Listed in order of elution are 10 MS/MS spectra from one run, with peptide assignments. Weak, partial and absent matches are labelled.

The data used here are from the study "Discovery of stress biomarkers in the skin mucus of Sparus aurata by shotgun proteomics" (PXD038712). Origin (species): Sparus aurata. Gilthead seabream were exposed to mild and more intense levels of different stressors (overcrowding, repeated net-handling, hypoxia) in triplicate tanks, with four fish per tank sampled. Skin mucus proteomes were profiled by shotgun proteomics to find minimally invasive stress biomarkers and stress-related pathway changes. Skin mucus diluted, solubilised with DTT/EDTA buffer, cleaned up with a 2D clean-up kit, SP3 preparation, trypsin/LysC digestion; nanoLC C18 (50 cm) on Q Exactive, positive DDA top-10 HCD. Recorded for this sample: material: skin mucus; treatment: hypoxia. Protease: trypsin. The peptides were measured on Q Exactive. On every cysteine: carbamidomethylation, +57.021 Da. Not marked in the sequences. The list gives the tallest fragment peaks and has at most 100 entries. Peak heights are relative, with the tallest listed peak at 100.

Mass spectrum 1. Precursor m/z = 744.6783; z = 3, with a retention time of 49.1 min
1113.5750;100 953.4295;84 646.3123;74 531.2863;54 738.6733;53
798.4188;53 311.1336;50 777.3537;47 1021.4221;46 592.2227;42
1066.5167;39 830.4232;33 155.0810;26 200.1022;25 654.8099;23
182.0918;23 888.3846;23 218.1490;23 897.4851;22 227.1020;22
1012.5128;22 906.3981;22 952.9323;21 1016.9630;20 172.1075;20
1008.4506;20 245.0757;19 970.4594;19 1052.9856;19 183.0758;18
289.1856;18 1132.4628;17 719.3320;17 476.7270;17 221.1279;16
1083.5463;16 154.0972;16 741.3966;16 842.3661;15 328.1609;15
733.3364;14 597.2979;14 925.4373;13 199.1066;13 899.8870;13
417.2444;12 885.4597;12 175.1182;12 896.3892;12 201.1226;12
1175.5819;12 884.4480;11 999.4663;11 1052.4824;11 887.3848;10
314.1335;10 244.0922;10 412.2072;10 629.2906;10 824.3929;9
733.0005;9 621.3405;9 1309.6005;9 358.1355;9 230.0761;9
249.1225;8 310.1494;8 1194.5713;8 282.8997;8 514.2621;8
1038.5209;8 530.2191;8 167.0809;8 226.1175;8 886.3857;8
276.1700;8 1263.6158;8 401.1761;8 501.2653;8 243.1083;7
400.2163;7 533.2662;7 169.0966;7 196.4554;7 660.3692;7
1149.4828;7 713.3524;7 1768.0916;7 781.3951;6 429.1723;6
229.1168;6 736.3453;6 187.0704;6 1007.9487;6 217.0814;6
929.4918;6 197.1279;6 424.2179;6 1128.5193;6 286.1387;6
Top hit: unassigned

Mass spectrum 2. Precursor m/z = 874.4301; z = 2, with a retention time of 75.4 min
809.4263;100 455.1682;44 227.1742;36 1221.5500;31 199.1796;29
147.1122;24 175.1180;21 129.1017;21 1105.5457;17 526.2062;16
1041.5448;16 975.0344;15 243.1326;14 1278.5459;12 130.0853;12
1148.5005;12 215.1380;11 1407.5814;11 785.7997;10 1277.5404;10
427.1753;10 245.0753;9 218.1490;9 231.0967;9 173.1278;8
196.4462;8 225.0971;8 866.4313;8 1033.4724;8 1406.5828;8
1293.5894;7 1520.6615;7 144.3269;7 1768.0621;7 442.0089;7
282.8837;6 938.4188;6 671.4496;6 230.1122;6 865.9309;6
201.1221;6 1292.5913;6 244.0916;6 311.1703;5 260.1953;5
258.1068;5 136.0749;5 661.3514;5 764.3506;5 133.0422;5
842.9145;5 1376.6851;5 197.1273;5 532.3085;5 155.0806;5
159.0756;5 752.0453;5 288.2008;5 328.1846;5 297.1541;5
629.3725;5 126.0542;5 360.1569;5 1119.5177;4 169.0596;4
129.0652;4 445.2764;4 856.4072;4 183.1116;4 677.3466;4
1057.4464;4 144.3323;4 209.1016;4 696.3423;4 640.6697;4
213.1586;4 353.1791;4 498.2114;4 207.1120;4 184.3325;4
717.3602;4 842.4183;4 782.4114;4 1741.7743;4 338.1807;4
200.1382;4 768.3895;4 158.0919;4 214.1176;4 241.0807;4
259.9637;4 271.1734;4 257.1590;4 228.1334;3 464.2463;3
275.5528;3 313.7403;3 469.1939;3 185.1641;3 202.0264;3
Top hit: unknown
Several fragments fit a peptide of similar m/z: LLLEEDENEESNAIK, 2+, precursor 873.42. Ions: y1 147.11, b2 227.17, y2 260.20, y4 445.28, y5 532.31, y6 661.35, b7 842.42, y10 1148.50, y12 1406.58

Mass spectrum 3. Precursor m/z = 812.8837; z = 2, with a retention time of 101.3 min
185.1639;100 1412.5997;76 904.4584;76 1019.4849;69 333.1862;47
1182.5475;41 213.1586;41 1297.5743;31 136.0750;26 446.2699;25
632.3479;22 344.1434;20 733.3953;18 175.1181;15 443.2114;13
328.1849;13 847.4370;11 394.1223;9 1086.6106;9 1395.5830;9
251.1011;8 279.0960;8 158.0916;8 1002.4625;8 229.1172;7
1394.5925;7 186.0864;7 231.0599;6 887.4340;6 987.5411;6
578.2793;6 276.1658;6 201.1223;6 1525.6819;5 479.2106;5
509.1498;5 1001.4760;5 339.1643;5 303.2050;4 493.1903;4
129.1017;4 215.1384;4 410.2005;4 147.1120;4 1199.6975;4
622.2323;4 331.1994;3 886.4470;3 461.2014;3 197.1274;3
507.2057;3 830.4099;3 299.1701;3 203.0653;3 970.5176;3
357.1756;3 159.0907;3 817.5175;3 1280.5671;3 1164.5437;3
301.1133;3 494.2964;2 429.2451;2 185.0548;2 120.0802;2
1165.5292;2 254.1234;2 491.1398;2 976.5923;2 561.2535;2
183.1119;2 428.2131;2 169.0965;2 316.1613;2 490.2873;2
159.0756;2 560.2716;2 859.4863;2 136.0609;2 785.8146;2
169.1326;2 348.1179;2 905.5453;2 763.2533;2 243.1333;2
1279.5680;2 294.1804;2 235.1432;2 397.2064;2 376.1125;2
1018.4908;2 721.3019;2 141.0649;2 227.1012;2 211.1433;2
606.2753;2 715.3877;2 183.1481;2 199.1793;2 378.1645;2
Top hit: none found

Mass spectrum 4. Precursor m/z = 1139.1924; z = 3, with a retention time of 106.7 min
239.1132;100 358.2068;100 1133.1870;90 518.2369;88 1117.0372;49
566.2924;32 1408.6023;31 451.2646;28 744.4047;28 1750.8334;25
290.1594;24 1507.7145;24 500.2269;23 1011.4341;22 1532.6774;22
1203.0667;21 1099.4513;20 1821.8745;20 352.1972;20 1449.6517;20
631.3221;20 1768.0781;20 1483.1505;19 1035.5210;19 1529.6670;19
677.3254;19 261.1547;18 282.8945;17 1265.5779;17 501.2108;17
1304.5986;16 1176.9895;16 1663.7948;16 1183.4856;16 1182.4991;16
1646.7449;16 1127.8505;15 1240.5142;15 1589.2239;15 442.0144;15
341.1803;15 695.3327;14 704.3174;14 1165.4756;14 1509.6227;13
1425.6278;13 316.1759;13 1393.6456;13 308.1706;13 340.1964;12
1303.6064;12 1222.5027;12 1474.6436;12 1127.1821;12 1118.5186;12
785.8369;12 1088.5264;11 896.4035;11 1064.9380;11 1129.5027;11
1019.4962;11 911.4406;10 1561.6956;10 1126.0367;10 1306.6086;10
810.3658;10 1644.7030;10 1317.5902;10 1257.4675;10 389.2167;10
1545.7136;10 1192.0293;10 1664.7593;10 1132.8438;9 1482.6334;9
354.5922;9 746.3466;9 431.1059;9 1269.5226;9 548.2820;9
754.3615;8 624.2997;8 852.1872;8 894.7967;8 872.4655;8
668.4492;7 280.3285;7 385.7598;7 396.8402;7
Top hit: not identified

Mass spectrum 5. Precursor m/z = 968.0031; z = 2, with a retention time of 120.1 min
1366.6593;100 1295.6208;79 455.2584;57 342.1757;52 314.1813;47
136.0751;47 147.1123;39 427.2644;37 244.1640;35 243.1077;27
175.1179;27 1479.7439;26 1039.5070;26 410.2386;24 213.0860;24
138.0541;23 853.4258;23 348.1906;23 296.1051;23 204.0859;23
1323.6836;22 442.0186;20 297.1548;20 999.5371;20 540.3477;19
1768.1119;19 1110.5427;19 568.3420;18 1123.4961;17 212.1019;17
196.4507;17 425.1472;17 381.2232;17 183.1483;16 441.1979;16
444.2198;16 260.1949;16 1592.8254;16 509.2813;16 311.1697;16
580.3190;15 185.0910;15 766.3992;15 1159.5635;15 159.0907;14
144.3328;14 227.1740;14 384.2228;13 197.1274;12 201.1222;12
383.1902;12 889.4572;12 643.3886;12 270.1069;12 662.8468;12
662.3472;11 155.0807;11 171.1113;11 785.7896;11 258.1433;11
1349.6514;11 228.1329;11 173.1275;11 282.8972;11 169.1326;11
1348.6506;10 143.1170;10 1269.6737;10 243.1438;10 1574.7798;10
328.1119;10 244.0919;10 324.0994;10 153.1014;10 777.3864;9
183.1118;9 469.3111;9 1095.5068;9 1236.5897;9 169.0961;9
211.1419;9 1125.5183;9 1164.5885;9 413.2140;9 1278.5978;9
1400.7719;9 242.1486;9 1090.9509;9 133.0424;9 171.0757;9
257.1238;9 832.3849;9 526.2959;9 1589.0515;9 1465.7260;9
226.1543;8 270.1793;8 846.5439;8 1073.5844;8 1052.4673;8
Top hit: no reliable match

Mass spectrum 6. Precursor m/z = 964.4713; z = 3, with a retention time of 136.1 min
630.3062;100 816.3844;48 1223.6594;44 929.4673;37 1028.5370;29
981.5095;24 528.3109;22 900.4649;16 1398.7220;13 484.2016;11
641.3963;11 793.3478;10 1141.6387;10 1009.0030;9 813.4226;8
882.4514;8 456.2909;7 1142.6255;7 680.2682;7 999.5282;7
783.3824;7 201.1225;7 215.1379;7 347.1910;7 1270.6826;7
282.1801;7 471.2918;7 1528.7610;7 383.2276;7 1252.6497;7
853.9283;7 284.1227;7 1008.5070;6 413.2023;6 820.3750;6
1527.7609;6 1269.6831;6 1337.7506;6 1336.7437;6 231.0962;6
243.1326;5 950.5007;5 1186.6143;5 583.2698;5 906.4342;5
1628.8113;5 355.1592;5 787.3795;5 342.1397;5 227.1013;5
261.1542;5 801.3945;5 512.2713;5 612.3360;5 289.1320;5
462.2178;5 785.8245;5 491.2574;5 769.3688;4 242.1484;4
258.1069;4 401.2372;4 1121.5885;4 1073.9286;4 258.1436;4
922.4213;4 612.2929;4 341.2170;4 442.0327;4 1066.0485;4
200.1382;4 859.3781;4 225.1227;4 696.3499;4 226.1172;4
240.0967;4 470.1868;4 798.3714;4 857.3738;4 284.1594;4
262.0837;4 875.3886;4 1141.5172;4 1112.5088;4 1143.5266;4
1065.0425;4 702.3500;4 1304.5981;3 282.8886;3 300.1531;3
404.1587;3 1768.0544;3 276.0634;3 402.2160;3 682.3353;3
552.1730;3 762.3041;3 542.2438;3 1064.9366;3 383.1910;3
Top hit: unknown
Several fragments fit a peptide of similar m/z: VSLTEEQLVLWPADAEK, 2+, precursor 964.50. Ions: y3 347.19, b4 401.24, y4 462.22, y6 630.31, b7 787.38, y7 816.38, b8 900.46, y8 929.47, y9 1028.54, y11 1269.68, y12 1398.72, y13 1527.76, y14 1628.81

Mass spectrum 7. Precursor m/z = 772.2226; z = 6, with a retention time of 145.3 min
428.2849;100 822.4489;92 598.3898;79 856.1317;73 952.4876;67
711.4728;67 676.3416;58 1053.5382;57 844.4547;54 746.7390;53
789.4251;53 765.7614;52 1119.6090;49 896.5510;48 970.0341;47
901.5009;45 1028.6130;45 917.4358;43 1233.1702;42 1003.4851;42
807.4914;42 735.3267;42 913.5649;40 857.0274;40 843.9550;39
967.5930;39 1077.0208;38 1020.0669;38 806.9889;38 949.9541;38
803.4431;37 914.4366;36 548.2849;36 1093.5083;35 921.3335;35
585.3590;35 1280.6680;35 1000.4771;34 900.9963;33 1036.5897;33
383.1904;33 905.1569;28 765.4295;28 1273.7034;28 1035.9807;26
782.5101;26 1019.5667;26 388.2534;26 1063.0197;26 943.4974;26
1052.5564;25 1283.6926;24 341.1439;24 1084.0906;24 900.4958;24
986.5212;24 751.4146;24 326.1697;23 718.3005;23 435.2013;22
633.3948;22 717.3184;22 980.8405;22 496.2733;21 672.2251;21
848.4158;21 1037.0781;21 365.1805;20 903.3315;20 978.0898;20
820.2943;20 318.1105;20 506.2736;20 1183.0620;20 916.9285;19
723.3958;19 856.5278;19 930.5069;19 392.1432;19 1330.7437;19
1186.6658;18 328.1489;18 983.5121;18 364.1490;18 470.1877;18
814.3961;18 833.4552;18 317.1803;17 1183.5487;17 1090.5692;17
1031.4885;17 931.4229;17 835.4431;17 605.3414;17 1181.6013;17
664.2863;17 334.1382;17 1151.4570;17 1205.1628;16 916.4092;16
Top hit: unassigned

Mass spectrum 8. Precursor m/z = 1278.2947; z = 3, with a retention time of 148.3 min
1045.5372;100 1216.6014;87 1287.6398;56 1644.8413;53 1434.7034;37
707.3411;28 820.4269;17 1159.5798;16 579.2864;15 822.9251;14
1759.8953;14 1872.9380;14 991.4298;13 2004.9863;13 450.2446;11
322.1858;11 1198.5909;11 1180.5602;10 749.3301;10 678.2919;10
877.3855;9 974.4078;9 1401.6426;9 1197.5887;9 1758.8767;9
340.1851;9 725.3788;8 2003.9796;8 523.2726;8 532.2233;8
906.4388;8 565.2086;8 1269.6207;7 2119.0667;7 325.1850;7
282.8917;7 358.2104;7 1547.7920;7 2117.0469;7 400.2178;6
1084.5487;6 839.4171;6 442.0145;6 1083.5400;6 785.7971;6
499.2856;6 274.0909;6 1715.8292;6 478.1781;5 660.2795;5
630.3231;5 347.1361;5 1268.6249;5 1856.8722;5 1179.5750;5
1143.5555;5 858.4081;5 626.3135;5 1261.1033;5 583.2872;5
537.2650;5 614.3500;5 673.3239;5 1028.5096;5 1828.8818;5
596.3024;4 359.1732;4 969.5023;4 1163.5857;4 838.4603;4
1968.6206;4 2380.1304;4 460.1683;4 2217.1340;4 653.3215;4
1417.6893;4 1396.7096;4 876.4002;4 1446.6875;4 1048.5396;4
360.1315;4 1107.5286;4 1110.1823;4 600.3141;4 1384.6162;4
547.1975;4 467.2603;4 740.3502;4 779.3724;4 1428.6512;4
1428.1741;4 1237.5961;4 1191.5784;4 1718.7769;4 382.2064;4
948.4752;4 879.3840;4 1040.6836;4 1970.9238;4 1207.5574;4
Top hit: unknown

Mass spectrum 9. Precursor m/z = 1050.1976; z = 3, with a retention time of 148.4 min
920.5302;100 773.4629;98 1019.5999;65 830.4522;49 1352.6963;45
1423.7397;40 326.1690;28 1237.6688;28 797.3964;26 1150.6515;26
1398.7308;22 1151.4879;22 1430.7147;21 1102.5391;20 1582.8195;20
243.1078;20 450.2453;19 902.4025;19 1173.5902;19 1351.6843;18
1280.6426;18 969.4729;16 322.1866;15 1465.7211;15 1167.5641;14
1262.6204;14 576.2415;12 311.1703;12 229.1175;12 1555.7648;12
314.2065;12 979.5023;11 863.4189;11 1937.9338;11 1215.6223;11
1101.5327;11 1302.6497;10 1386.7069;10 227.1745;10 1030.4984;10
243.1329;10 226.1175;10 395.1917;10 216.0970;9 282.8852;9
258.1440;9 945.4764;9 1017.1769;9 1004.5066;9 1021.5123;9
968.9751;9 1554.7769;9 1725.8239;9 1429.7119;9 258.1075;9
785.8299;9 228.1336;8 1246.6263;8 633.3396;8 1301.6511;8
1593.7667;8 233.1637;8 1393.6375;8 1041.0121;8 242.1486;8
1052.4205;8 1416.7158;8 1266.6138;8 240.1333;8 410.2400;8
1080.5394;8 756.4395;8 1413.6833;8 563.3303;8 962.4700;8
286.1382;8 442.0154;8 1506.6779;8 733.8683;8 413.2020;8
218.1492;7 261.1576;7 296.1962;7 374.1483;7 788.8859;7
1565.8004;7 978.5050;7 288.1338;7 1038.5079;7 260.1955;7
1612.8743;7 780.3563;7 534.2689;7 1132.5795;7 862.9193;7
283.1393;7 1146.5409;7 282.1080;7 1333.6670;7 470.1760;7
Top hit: unassigned

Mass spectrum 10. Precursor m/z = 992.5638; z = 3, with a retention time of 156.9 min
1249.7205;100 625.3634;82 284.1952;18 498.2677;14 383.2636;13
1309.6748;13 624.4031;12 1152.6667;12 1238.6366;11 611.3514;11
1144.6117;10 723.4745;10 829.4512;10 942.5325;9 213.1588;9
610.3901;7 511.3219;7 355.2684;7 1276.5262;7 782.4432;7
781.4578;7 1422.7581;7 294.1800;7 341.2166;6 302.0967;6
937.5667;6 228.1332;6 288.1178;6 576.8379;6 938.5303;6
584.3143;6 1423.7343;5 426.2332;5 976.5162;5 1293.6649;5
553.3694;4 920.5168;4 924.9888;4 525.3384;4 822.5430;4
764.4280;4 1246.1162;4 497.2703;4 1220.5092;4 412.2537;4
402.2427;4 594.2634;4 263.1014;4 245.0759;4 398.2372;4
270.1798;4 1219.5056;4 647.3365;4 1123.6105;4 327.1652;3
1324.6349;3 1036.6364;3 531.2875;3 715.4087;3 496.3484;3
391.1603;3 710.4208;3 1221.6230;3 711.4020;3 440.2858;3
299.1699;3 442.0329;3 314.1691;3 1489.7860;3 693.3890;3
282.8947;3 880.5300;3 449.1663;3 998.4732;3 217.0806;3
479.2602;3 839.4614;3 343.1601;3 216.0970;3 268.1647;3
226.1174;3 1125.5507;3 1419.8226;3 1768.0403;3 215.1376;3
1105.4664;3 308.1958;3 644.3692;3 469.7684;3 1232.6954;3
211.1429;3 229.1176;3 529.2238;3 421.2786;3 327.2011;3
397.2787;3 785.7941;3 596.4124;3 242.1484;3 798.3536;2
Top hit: IVAVIGAVVDVQFDEGLPPILNALEVAGR isolated at M+1 (prob. 90%)
Modified residues: none | Backbone bonds with an ion: 19 of 28 | Order not fixed by the main ion series: I1-V2, Q12-E15, G16-L17, P19-I20, V26-R29
Peak identities:
211.14	int. LP
213.16	b2
217.08	int. DE-28
228.13	int. VQ
229.12	int. EV
242.15	int. IGA
245.08	int. DE
263.10	int. FD
268.16	int. GLP
270.18	int. VAV
284.20	b3
299.17	int. LNA
302.10	int. DEG
308.20	int. LPP
314.17	int. VVD
327.20	int. GAVV
341.22	int. ILN
343.16	int. DVQ
355.27	a4
383.26	b4
391.16	int. QFD
402.24	y4
412.25	int. ILNA
421.28	int. LPPI
449.17	int. FDEG
496.35	b5
531.29	y5
553.37	b6
576.84	y11^2
596.41	a7
624.40	b7
625.36	y12^2
644.37	y6
710.42	y14^2
715.41	y7
723.47	b8
822.54	b9
829.45	y8
937.57	b10
942.53	y9
1036.64	b11
1152.67	y11
1232.70	y12-17
1249.72	y12
1419.82	y14
1422.76	y28-17^2